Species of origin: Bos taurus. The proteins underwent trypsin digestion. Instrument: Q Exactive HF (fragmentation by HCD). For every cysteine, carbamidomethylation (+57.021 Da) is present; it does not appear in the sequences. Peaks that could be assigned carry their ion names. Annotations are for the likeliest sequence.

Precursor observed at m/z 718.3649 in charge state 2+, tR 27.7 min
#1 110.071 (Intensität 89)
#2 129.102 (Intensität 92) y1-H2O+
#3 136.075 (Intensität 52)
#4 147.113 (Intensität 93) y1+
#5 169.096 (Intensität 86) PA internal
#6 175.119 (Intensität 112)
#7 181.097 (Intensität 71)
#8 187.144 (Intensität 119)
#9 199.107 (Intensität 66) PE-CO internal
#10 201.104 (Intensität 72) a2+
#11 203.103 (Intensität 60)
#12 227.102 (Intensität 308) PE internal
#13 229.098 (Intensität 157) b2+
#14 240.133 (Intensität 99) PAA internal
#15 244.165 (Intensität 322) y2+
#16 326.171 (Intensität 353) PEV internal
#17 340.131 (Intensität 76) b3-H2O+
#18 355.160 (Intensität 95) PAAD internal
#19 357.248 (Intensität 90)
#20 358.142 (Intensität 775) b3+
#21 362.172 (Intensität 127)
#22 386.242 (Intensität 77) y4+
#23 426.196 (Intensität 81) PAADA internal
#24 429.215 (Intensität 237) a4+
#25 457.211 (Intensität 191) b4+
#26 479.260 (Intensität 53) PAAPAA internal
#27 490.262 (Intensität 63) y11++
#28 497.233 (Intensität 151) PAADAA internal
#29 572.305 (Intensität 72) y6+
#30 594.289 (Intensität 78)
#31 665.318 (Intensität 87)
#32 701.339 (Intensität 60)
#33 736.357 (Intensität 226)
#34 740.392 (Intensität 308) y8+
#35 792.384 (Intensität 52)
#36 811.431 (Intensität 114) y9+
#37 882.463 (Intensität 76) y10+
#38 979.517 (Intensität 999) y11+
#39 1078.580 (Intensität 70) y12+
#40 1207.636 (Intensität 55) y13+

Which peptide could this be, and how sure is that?
MPEVPAAPAADAAPK, 99%

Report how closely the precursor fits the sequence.
Calculated m/z: 718.3661; error: -1.7 ppm.

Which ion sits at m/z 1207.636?
It is y13+ at m/z 1207.636: the last 13 residues (EVPAAPAADAAPK), charge 1+.

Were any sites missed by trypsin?
Missed sites: 0.